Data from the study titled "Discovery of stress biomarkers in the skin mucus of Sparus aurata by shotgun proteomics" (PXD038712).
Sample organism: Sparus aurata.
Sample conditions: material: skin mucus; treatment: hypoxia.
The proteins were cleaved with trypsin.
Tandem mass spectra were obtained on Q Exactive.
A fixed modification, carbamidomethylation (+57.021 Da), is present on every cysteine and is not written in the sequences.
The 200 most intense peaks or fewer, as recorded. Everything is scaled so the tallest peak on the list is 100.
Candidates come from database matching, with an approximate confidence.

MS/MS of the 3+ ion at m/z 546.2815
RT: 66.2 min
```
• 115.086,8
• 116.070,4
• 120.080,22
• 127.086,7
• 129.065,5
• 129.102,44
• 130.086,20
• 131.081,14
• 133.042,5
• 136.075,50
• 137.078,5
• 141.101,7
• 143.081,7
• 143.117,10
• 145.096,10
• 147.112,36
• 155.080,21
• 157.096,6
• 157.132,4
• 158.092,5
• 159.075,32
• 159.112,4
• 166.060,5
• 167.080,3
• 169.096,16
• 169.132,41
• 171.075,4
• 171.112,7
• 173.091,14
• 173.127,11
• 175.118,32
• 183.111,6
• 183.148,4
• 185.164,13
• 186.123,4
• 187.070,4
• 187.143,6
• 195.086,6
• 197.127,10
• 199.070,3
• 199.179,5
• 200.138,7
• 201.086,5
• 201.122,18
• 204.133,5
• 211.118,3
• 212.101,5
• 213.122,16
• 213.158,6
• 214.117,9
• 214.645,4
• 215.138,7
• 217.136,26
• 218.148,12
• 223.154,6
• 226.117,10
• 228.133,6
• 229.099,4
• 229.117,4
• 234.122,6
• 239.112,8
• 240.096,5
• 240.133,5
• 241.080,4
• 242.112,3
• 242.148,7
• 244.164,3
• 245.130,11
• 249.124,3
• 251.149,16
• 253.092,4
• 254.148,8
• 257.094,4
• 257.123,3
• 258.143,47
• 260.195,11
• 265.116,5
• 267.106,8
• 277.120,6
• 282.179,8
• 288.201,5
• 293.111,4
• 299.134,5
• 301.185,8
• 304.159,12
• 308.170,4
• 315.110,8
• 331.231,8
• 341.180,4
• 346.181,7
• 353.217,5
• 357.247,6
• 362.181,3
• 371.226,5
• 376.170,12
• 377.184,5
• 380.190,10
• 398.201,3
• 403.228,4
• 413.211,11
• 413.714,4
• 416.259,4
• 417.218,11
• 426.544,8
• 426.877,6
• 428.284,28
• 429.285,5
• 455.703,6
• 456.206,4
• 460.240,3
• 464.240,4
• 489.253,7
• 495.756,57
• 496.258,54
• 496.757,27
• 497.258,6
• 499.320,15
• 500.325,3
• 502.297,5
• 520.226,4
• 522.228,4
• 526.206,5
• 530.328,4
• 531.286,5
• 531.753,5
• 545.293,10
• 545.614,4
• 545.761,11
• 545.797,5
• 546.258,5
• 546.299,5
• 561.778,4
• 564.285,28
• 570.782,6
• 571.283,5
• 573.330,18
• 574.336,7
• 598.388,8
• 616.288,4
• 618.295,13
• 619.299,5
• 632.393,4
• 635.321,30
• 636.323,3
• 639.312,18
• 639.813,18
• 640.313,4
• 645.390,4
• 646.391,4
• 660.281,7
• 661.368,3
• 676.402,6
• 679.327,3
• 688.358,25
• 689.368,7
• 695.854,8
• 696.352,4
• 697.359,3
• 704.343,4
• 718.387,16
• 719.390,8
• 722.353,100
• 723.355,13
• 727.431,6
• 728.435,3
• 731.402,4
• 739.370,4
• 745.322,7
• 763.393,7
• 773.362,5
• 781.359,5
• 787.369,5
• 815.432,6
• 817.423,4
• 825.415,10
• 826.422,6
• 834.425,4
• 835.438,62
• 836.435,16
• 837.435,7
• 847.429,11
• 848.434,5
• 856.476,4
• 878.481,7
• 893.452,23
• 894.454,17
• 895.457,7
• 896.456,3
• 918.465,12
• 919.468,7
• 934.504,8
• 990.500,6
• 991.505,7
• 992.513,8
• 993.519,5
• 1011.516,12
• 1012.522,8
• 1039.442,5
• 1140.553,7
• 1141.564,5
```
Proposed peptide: THHLEYEEVAPALK (prob. 0.99)
Chemical formula: C74H113N19O23
Error: -1.8 ppm
Explained intensity: 17%
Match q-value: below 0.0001
Source protein: Zgc:85932 (zgc:85932, A0A671WES0)
Position in protein: 616-629
Organism: Sparus aurata
Ion assignments:
136.075 → imm. Y
129.102 → y1-H2O
147.112 → y1
428.284 → y4
130.086 → y1-NH3
499.320 → y5
618.295 → b5
376.170 → b3
260.195 → y2
245.130 → b4 2+
239.112 → b2
598.388 → y6
331.231 → y3
489.253 → b4
727.431 → y7
455.703 → b7 2+
137.078 → imm. Y iso1
619.299 → b5 iso1
429.285 → y4 iso1
1039.442 → b8
781.359 → b6
520.226 → b8 2+
456.206 → b7 2+ iso1
214.645 → y4 2+
856.476 → y8
211.118 → a2
500.325 → y5 iso1
728.435 → y7 iso1
Likely interfering peptide: SAVLSAFANGR (2+), giving b2 159.075, y1 175.118, b3 258.143, y3 346.181, b4 371.226, y4 417.218, y5 564.285, y6 635.321, y7 722.353, y8 835.438, b10 918.465, y9 934.504